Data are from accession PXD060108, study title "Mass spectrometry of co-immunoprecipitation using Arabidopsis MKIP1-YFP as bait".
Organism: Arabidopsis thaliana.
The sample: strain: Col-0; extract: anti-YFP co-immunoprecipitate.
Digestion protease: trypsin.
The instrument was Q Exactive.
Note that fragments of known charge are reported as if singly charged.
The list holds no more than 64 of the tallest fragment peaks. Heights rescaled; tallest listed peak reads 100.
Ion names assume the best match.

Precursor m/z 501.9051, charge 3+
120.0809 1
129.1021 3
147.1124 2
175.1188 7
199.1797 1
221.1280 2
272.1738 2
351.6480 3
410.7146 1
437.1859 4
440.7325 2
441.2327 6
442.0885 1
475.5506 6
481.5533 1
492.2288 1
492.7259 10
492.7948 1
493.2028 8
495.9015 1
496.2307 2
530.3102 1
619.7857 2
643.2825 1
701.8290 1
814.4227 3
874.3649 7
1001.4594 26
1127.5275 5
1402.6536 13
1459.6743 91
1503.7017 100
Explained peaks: no assignments
Candidates: unknown